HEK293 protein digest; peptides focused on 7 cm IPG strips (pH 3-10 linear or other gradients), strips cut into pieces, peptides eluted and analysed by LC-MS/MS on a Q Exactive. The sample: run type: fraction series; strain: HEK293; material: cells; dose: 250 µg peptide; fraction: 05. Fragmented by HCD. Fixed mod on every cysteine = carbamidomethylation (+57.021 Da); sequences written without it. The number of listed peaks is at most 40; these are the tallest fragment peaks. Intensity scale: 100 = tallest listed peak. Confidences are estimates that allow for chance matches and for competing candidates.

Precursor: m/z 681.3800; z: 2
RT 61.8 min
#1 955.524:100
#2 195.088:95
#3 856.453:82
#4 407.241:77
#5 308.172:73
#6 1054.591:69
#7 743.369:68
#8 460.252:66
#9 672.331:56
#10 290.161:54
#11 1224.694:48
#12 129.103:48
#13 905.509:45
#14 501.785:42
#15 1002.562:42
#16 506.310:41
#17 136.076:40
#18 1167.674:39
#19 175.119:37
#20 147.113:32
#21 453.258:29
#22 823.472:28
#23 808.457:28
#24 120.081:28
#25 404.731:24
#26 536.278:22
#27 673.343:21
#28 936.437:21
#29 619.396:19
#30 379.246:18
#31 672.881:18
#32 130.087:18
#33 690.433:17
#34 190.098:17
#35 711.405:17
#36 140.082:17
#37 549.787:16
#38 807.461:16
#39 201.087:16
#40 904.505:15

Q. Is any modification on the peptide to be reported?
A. Modifications to report: none.

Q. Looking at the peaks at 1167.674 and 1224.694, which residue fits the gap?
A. A difference of 57.020 is observed; it matches glycine (G), residue mass 57.021.

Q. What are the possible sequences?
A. HGLVVIAPDTSPR, 99%

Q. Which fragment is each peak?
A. 175.119 y1+; 195.088 b2+; 290.161 b3-H2O+; 308.172 b3+; 379.246 a4+; 407.241 b4+; 460.252 y4+; 506.310 b5+; 619.396 b6+; 672.331 y6+; 690.433 b7+; 743.369 y7+; 856.453 y8+; 955.524 y9+; 1054.591 y10+; 1167.674 y11+; 1224.694 y12+